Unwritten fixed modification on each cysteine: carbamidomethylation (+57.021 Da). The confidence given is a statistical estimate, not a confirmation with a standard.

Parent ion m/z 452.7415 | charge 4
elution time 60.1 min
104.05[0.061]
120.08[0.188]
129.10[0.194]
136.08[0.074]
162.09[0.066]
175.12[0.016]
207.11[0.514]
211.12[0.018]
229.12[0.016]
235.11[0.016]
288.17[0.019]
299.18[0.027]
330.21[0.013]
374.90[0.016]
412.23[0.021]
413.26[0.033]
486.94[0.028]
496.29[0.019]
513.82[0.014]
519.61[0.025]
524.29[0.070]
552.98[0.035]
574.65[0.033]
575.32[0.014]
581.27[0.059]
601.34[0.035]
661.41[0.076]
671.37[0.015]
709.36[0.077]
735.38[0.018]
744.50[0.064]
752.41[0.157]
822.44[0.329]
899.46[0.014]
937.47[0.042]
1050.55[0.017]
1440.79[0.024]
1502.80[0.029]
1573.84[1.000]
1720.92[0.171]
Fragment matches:
581.27,y4
709.36,y5
822.44,y6
937.47,y7
1050.55,y8
1502.80,y12
1573.84,y13
1720.92,y14
235.11,b2
207.11,a2
229.12,internal-LD
299.18,internal-ARA
413.26,internal-KRQ
120.08,imm. F
136.08,imm. Y
Assignment: SFARAPQLDLKRQYD (very strong)
Monoisotopic mass: 1806.9377 Da; Precursor error: -0.4 ppm; Intensity explained: 71%; Neutral mass: 1806.937 Da; Stretches of unproven order: R4-Q7, R12-D15

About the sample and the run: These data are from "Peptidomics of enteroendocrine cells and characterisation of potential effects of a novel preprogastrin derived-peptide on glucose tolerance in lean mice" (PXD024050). Sample organism: Mus musculus. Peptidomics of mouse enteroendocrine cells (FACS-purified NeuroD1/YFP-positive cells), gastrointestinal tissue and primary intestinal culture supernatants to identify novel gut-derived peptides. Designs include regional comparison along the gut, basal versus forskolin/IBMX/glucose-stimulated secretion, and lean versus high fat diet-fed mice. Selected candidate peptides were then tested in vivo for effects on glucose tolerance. Enzyme: none (no digestion step). Mass spectrometer used: Q Exactive.